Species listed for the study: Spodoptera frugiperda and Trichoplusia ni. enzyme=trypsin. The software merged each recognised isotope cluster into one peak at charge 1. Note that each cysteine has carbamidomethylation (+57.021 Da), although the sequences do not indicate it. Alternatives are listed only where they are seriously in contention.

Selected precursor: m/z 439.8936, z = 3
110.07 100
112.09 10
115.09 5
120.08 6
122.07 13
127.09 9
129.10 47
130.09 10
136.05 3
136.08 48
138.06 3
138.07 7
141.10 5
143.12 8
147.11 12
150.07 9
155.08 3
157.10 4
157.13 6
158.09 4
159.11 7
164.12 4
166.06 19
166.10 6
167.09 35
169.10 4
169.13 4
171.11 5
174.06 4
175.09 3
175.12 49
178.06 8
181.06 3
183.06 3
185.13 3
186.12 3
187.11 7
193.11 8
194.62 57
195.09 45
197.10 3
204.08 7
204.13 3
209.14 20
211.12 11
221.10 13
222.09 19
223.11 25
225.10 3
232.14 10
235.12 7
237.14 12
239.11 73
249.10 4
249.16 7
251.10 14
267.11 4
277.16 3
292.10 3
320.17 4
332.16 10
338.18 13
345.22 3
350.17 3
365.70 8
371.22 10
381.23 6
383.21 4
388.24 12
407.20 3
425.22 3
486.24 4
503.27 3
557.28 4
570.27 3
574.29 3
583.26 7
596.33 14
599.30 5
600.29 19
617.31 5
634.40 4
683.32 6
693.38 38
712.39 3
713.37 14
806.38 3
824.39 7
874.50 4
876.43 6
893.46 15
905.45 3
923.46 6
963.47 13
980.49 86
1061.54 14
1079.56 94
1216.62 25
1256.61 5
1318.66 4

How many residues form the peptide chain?
Residues: 11.

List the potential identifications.
THVSYLNDGRR
How sure: 0.99

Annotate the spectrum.
110.07: imm. H
112.09: imm. R-NH3
136.08: imm. Y
158.09: y1-NH3
159.11: int. VS-CO
169.10: int. VS-H2O
175.12: y1
187.11: int. VS
194.62: y3(2+)
209.14: int. HV-CO
211.12: a2
221.10: b2-H2O
223.11: int. SY-CO
237.14: int. HV
239.11: b2
249.16: int. YL-CO
251.10: int. SY
277.16: int. YL
320.17: b3-H2O
332.16: int. VSY-H2O
338.18: b3
350.17: int. VSY
365.70: y6(2+)
371.22: y3-NH3
388.24: y3
407.20: b4-H2O
486.24: y4-NH3
503.27: y4
570.27: b5-H2O
599.30: y5-H2O
600.29: y5-NH3
617.31: y5
712.39: y6-H2O
713.37: y6-NH3
876.43: y7-NH3
893.46: y7
963.47: y8-NH3
980.49: y8
1061.54: y9-H2O
1079.56: y9
1216.62: y10

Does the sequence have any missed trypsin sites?
Count: 1. Location: after R10.

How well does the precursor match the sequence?
The expected m/z is 439.8935, making the error +0.3 ppm.

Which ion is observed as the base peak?
Ion imm. H is the peak at m/z 110.07: the immonium ion of histidine.

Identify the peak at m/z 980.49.
The signal at m/z 980.49 corresponds to y8, namely the last 8 residues (SYLNDGRR), charge 1+.